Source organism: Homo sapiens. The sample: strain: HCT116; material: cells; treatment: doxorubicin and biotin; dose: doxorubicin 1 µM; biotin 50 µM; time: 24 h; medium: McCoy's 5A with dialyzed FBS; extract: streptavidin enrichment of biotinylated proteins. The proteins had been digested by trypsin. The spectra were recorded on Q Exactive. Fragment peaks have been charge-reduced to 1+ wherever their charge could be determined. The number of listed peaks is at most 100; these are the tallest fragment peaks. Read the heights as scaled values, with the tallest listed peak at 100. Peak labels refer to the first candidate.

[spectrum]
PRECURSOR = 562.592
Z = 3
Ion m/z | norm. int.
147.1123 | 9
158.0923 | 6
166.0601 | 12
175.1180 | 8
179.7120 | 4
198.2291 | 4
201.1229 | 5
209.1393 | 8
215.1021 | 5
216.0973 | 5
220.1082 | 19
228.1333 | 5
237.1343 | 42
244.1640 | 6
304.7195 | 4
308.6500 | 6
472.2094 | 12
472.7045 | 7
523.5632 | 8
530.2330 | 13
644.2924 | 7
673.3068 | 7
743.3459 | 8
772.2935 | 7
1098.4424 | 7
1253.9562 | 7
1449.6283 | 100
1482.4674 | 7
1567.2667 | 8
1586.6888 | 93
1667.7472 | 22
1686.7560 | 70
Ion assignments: 147.1123 y1, 209.1393 a2, 215.1021 int. DV, 237.1343 b2, 1449.6283 y13, 1586.6888 y14
Potential peptides:
#1 VHM[+15.9949]GVKCYKCDVCGK - 60%
Neutral mass: 1684.754 Da